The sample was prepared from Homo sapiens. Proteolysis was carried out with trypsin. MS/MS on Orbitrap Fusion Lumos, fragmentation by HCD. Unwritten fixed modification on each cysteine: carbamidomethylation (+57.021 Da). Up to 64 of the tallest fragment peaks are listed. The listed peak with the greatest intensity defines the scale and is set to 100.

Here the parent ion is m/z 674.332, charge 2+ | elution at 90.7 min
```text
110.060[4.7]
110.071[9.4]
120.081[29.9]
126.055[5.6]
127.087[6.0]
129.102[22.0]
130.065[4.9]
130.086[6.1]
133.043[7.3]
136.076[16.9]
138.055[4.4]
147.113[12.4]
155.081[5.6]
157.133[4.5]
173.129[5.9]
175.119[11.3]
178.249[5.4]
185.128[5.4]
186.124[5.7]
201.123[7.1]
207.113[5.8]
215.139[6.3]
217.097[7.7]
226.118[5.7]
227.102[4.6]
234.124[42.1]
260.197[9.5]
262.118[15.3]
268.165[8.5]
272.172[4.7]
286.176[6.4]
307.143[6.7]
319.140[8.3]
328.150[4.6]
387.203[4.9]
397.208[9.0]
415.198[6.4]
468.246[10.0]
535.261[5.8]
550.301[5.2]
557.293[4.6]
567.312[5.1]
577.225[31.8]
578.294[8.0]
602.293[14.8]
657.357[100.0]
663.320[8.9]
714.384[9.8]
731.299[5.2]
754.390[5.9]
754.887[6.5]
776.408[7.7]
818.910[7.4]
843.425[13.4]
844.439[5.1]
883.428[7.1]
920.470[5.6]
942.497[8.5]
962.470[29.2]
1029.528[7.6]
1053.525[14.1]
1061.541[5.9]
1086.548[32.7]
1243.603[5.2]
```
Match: NFGSVQ(deam)FVASYK, near certain, 99%
Formula: C63H90N14O19
Calculated mass: 1346.6507 Da
Intensity explained: 36%
Protein match: Lactadherin (MFGE8, Q08431)
Position in protein: 309-320
Taxon: Homo sapiens
Observed mass: 1346.649 Da
Residues the ladder does not order: N1-F2, S10-Y11
Peak assignments:
```text
110.060[4.7] <unknown>
110.071[9.4] <unknown>
120.081[29.9] <F immonium>
126.055[5.6] <unknown>
127.087[6.0] <unknown>
129.102[22.0] <y1-H2O>
130.065[4.9] <unknown>
130.086[6.1] <y1-NH3>
133.043[7.3] <unknown>
136.076[16.9] <Y immonium>
138.055[4.4] <unknown>
147.113[12.4] <y1>
155.081[5.6] <unknown>
157.133[4.5] <unknown>
173.129[5.9] <unknown>
175.119[11.3] <unknown>
178.249[5.4] <unknown>
185.128[5.4] <unknown>
186.124[5.7] <unknown>
201.123[7.1] <unknown>
207.113[5.8] <unknown>
215.139[6.3] <unknown>
217.097[7.7] <unknown>
226.118[5.7] <unknown>
227.102[4.6] <unknown>
234.124[42.1] <a2>
260.197[9.5] <unknown>
262.118[15.3] <b2>
268.165[8.5] <unknown>
272.172[4.7] <unknown>
286.176[6.4] <unknown>
307.143[6.7] <unknown>
319.140[8.3] <b3>
328.150[4.6] <unknown>
387.203[4.9] <unknown>
397.208[9.0] <y3>
415.198[6.4] <unknown>
468.246[10.0] <y4>
535.261[5.8] <y10-NH3++>
550.301[5.2] <unknown>
557.293[4.6] <unknown>
567.312[5.1] <y5>
577.225[31.8] <unknown>
578.294[8.0] <unknown>
602.293[14.8] <unknown>
657.357[100.0] <unknown>
663.320[8.9] <unknown>
714.384[9.8] <y6>
731.299[5.2] <unknown>
754.390[5.9] <unknown>
754.887[6.5] <unknown>
776.408[7.7] <unknown>
818.910[7.4] <unknown>
843.425[13.4] <y7>
844.439[5.1] <unknown>
883.428[7.1] <unknown>
920.470[5.6] <unknown>
942.497[8.5] <y8>
962.470[29.2] <unknown>
1029.528[7.6] <y9>
1053.525[14.1] <unknown>
1061.541[5.9] <unknown>
1086.548[32.7] <y10>
1243.603[5.2] <unknown>
```